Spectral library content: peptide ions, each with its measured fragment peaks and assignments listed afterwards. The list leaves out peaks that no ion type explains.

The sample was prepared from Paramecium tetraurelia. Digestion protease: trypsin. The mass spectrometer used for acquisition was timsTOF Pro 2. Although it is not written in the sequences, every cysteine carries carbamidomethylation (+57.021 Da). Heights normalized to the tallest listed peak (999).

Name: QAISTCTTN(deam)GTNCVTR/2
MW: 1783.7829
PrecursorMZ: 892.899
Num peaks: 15
172.108 81 a2
182.091 69 b2-18
183.075 40 b2-17
200.102 200 b2
296.158 52 b3-17
313.184 183 b3
400.215 58 b4
750.353 74 y6
807.371 486 y7
922.408 390 y8
1023.444 242 y9
1124.495 157 y10
1284.530 298 y11
1385.583 150 y12
1472.611 999 y13
Assignment confidence: very high, 99%

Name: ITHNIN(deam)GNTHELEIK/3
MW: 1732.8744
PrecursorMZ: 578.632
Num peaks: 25
129.102 502 y1-18
130.086 534 y1-17
147.113 714 y1
187.143 280 a2
215.139 84 b2
239.113 397 internal-TH
252.109 229 internal-HN
260.196 999 y2
334.187 77 b3-18
352.196 98 b3
371.227 84 y3-18
466.240 113 b4
480.221 87 internal-HNIN(deam)
509.236 68 internal-HELE
520.775 108 y9(2+)
631.368 294 y5
691.850 228 y12(2+)
694.352 91 b6
751.362 82 b7
768.424 349 y6
1040.526 112 y9
1155.562 679 y10
1232.567 405 b11
1474.686 434 b13
1519.733 244 y13
Assignment confidence: very high, 99%